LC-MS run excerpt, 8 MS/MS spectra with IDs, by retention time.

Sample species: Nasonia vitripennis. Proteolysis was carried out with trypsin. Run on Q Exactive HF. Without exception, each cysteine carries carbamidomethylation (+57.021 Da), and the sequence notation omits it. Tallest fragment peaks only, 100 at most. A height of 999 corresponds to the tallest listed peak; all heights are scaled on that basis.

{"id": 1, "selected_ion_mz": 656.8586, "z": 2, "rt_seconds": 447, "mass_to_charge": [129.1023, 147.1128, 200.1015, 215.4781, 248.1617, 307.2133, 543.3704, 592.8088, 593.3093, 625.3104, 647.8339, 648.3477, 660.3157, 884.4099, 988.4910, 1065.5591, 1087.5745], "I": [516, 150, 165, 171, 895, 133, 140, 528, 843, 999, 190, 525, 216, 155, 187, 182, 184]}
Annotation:
ion	m/z
y2	248.1617
y11²⁺	592.8088
p-NH3²⁺	648.3477
y1-H2O	129.1023
y6	660.3157
y9	988.4910
y10	1087.5745
b10	1065.5591
y1	147.1128
b3-H2O	307.2133
Possible identities:
1. KPVAEKPEADTK (99%)
Calculated mass: 1311.7034 Da | Precursor mass error: -0.6 ppm | Share of listed intensity explained: 57%

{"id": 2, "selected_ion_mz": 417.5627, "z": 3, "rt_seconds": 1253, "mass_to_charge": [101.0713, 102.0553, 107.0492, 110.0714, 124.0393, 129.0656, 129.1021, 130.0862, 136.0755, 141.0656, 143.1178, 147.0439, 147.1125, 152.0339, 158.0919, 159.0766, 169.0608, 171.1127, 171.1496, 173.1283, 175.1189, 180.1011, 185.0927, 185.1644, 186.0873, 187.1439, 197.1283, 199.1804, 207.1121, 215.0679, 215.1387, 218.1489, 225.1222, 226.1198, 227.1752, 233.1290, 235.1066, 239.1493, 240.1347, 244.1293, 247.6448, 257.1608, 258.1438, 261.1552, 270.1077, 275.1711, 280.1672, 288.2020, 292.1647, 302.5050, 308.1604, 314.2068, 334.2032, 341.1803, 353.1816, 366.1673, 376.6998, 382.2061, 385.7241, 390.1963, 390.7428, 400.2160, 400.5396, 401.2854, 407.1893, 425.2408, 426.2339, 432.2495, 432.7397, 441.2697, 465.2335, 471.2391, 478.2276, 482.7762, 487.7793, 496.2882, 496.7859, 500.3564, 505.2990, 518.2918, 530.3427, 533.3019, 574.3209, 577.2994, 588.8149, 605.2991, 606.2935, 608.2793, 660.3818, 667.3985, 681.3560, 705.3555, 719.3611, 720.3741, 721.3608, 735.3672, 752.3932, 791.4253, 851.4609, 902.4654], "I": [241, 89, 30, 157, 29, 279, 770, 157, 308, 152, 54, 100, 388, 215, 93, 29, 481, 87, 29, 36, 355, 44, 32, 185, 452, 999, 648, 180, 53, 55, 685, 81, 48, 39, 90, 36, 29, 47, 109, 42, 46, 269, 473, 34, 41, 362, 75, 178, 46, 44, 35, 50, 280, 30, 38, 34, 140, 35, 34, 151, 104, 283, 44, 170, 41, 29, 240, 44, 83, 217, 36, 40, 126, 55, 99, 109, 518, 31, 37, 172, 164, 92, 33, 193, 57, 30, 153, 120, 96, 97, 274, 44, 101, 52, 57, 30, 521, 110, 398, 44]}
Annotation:
ion	m/z
y1-H2O	129.1021
y6	752.3932
b2-NH3	169.0608
y2-NH3	258.1438
b2	186.0873
y7	851.4609
y1	147.1125
y2	275.1711
immonium Y	136.0755
b4	400.2160
y5	681.3560
y2-H2O	257.1608
immonium Q	101.0713
y7²⁺	426.2339
y4	518.2918
y1-NH3	130.0862
y3	390.1963
y6²⁺	376.6998
int(AYKD)	478.2276
a2	158.0919
y9²⁺	533.3019
y10-NH3²⁺	588.8149
y8²⁺	482.7762
int(TLV)	314.2068
b3-NH3	270.1077
int(YKD)	407.1893
b4-H2O	382.2061
y6-NH3	735.3672
y5²⁺	341.1803
Possible identities:
1. GQTLVAYKDQK (99%)
Calculated mass: 1249.6667 Da | Precursor mass error: -0.3 ppm | Share of listed intensity explained: 43%

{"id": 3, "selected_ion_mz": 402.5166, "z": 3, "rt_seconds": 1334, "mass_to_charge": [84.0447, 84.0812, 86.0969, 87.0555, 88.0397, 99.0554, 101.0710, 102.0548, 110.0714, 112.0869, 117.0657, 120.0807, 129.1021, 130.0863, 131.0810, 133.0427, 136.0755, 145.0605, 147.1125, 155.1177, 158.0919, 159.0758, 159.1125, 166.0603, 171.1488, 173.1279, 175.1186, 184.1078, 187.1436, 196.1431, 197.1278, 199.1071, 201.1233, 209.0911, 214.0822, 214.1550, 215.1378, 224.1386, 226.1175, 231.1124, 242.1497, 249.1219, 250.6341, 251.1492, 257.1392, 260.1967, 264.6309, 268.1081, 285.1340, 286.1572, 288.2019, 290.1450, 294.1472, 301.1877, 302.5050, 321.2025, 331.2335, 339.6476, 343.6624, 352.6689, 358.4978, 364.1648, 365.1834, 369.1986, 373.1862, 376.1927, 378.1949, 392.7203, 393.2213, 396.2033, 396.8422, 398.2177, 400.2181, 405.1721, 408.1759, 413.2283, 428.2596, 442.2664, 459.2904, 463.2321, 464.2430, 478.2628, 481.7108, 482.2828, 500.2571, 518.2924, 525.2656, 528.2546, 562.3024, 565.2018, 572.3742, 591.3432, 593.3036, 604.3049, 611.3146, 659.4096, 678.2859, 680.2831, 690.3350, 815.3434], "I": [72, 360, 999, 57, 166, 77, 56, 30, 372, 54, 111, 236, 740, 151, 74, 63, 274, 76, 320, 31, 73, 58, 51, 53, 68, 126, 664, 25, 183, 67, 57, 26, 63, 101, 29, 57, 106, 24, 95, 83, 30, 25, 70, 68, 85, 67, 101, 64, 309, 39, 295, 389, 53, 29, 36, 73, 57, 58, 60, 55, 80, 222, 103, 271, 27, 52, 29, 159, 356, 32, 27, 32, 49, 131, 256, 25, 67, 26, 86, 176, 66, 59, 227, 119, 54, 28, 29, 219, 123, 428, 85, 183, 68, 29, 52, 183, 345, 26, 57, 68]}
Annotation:
ion	m/z
immonium L/I	86.0969
y1	175.1186
y4	565.2018
y2	290.1450
immonium H	110.0714
immonium K-NH3	84.0812
y5	678.2859
y6²⁺	408.1759
immonium F	120.0807
y7²⁺	481.7108
b4	528.2546
a1	88.0397
y3	405.1721
b4²⁺	264.6309
b2-H2O	226.1175
y1-NH3	158.0919
y6	815.3434
immonium C(cam)	133.0427
y5²⁺	339.6476
a4	500.2571
immonium R-NH3	112.0869
int(FHL)	398.2177
b3-H2O	373.1862
p-NH3³⁺	396.8422
int(KFH)	413.2283
Possible identities:
1. DKFHLCDDR (99%)
Calculated mass: 1204.5295 Da | Precursor mass error: -1.3 ppm | Share of listed intensity explained: 42%

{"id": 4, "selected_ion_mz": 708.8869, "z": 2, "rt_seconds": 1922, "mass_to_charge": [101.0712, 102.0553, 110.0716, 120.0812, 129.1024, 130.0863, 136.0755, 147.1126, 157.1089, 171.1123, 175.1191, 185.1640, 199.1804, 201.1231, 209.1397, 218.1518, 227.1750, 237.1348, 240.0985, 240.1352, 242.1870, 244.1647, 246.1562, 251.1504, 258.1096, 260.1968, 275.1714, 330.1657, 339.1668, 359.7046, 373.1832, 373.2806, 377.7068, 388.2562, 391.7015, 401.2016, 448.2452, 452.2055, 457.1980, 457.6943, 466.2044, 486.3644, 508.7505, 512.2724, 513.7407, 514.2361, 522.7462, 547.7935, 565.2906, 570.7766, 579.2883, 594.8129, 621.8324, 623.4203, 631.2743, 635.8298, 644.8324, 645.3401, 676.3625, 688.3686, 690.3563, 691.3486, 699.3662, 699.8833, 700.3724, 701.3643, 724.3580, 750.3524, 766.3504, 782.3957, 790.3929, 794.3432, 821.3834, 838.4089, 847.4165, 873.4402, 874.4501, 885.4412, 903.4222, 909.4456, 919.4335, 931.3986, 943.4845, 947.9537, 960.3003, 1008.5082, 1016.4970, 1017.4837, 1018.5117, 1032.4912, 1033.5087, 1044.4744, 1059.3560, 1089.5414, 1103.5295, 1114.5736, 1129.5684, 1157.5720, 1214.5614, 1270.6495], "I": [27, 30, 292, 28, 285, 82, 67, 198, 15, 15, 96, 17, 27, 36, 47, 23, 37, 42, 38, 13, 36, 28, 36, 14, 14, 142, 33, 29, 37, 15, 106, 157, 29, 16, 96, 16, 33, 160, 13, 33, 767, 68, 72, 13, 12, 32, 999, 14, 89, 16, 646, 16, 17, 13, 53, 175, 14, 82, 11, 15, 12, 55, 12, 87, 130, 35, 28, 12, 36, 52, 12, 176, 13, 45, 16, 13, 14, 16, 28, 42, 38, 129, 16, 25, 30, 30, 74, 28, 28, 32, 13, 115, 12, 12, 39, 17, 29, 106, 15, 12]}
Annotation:
ion	m/z
b9²⁺	522.7462
b8²⁺	466.2044
b10²⁺	579.2883
immonium H	110.0716
y1-H2O	129.1024
y1	147.1126
b7	794.3432
b11²⁺	635.8298
y3	373.2806
y2	260.1968
p-NH3²⁺	700.3724
b8	931.3986
b3	373.1832
b10	1157.5720
p-H2O²⁺	699.8833
y1-NH3	130.0863
y4	486.3644
immonium Y	136.0755
b6	631.2743
int(LL)	227.1750
a7	766.3504
y2-H2O	242.1870
b8-NH3²⁺	457.6943
b9-NH3²⁺	514.2361
a10	1129.5684
int(LL-CO)	199.1804
y11-H2O²⁺	621.8324
b10-NH3²⁺	570.7766
int(HL)	251.1504
b8-H2O²⁺	457.1980
y5	623.4203
b11	1270.6495
b9-H2O²⁺	513.7407
Possible identities:
1. RTDSGNYHLLLK (99%)
Calculated mass: 1415.7521 Da | Precursor mass error: +5.0 ppm | Share of listed intensity explained: 69%

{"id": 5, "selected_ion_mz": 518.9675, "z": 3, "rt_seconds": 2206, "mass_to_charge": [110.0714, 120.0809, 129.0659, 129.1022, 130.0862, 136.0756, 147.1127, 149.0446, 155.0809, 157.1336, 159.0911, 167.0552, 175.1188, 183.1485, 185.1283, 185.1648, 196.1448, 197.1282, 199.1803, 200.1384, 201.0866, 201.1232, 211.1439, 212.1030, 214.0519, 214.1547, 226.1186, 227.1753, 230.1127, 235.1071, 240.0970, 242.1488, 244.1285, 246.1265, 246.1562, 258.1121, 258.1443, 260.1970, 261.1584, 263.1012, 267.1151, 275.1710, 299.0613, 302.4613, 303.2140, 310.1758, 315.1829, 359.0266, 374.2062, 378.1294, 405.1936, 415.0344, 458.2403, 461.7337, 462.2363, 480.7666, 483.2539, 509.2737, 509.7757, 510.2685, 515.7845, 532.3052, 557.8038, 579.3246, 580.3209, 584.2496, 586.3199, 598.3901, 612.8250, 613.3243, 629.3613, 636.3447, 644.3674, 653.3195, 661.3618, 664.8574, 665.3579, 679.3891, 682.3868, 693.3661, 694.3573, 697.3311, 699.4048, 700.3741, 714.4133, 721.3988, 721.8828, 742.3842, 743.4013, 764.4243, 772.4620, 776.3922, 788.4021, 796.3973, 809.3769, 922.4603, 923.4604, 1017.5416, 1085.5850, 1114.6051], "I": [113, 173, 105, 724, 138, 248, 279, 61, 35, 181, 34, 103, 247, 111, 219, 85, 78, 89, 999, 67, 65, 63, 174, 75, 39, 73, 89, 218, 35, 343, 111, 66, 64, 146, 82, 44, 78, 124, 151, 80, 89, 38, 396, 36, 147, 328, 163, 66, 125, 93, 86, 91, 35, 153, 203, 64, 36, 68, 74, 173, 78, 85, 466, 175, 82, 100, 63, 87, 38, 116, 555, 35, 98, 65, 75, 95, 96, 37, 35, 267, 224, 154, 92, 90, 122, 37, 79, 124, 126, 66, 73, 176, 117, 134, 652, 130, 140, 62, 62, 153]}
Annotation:
ion	m/z
a2	199.1803
y1-H2O	129.1022
y6	629.3613
y1	147.1127
b2	227.1753
y6²⁺	315.1829
y1-NH3	130.0862
y7	743.4013
y12²⁺ isotope	665.3579
y12²⁺	664.8574
b6	699.4048
y5	532.3052
y2-NH3	258.1443
y10	1085.5850
y2	275.1710
y13²⁺	721.3988
int(PGSLQ)	483.2539
b6-NH3	682.3868
Possible identities:
1. IIDKTQLNPGSLQK (99%)
Calculated mass: 1553.8777 Da | Precursor mass error: +1.9 ppm | Share of listed intensity explained: 27%

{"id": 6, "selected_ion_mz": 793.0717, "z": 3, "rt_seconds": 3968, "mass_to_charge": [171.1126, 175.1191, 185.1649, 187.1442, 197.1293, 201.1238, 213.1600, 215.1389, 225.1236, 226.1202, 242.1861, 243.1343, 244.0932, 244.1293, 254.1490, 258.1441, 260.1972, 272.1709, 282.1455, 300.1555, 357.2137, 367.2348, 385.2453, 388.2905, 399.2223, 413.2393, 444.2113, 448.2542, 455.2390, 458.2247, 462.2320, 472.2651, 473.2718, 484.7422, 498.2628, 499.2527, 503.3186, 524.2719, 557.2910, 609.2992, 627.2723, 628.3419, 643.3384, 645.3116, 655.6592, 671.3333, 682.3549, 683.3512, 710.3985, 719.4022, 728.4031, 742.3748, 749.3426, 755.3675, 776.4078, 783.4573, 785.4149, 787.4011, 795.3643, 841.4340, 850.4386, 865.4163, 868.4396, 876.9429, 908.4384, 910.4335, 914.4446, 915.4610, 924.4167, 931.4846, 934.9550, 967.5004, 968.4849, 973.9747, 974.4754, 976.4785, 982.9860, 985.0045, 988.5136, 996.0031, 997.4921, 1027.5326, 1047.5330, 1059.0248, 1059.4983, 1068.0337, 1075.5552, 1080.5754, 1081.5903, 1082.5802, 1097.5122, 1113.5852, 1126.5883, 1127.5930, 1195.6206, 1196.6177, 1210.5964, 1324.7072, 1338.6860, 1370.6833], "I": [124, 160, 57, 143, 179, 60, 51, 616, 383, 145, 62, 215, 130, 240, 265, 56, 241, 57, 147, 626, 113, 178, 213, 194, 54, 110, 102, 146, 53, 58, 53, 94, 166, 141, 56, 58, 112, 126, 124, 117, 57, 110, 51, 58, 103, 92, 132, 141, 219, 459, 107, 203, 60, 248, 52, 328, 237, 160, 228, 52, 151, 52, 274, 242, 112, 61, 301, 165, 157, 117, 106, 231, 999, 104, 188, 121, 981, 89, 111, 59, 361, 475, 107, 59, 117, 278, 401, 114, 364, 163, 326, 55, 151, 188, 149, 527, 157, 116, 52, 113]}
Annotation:
ion	m/z
y8	968.4849
y17²⁺	982.9860
b3	300.1555
a2	215.1389
b2-H2O	225.1236
y9	1097.5122
y19²⁺	1068.0337
y15-NH3²⁺	868.4396
y15²⁺	876.9429
b2	243.1343
a4	385.2453
y6	742.3748
y17-NH3²⁺	974.4754
p-NH3³⁺	787.4011
y10	1210.5964
b3-H2O	282.1455
y8²⁺	484.7422
y4	524.2719
int(DKI)	357.2137
b4	413.2393
y17-H2O²⁺	973.9747
y5	671.3333
y19-H2O²⁺	1059.0248
int(PDGKND)	627.2723
y2-H2O	258.1441
y11	1338.6860
Possible identities:
1. ELGLPDGKNDKIEPEAFTFEK (99%)
Calculated mass: 2376.1849 Da | Precursor mass error: +3.5 ppm | Share of listed intensity explained: 38%

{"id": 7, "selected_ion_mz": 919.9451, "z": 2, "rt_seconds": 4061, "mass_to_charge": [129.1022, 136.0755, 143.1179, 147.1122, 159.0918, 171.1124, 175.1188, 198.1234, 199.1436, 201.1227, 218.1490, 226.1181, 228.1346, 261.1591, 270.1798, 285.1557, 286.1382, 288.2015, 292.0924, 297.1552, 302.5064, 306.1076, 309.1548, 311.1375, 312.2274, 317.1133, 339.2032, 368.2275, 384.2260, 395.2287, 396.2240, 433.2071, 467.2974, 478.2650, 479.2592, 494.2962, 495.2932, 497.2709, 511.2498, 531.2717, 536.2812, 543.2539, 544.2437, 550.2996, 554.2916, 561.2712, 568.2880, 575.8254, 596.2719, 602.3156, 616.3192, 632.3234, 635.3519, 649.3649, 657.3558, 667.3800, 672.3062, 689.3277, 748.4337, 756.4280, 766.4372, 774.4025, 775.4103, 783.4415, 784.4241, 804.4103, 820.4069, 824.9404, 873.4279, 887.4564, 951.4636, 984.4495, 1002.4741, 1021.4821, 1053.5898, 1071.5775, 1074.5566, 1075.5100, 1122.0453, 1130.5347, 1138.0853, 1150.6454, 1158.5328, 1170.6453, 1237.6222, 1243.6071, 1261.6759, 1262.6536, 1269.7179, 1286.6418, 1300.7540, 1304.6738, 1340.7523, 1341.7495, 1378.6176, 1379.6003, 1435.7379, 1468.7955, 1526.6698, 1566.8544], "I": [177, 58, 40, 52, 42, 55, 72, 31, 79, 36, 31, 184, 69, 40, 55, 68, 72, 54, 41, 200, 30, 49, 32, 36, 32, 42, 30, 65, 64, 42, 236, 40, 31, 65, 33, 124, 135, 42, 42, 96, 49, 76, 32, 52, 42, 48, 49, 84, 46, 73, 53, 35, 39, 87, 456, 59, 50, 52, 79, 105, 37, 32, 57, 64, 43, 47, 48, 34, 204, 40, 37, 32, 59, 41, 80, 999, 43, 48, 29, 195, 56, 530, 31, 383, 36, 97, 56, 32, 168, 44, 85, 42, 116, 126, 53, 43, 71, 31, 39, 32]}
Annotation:
ion	m/z
y9	873.4279
y12	1130.5347
y1-H2O	129.1022
y13	1243.6071
y6	602.3156
b3	286.1382
y10	1002.4741
immonium Y	136.0755
y1	147.1122
b5	596.2719
b4	433.2071
y2-NH3	201.1227
y10-H2O	984.4495
y2	218.1490
Possible identities:
1. GDIFYLGAEPSSPSAEAK (90%)
Calculated mass: 1837.8734 Da | Precursor mass error: +1.2 ppm | Share of listed intensity explained: 14%

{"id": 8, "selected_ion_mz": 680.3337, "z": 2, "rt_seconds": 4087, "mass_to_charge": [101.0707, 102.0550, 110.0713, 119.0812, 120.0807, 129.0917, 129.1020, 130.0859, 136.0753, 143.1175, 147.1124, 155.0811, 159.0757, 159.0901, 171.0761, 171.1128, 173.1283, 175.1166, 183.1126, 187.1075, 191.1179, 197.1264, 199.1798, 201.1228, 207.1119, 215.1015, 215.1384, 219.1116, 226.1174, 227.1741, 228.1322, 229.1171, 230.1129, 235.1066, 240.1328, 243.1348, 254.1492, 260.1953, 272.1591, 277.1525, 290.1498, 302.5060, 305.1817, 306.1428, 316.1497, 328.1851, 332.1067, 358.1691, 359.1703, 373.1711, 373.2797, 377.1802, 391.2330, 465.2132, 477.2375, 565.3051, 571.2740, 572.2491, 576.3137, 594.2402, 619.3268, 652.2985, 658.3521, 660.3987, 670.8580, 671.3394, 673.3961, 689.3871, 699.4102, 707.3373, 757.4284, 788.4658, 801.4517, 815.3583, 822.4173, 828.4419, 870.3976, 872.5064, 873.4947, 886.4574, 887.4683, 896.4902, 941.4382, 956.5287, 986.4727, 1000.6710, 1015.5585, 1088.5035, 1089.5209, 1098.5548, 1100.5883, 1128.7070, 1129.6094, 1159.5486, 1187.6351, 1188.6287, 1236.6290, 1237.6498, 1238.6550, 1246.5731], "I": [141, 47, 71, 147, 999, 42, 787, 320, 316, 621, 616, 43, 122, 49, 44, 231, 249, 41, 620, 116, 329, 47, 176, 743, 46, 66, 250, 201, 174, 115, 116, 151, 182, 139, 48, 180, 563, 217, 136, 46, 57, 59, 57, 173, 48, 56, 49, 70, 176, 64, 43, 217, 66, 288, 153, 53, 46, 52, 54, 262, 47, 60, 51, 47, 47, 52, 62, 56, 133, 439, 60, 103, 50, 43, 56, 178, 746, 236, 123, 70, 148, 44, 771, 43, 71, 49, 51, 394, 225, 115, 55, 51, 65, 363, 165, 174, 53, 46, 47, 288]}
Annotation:
ion	m/z
immonium F	120.0807
y1-H2O	129.1020
y8	941.4382
y7	870.3976
b2	201.1228
b2-H2O	183.1126
y1	147.1124
b3-H2O	254.1492
y6	707.3373
y9	1088.5035
y10	1159.5486
int(AF-CO)	191.1179
y1-NH3	130.0859
immonium Y	136.0753
y11	1246.5731
y4	465.2132
int(LE-CO)	215.1384
a2	173.1283
int(SAFA)	377.1802
int(AF)	219.1116
int(LE)	243.1348
int(SAF)	306.1428
int(AY)	235.1066
b3	272.1591
int(SA)	159.0757
y3	305.1817
int(AFA)	290.1498
immonium E	102.0550
int(YL)	277.1525
y10-H2O²⁺	571.2740
int(AY-CO)	207.1119
Possible identities:
1. ISAFAYLECSAK (99%)
Calculated mass: 1358.6540 Da | Precursor mass error: -0.9 ppm | Share of listed intensity explained: 60%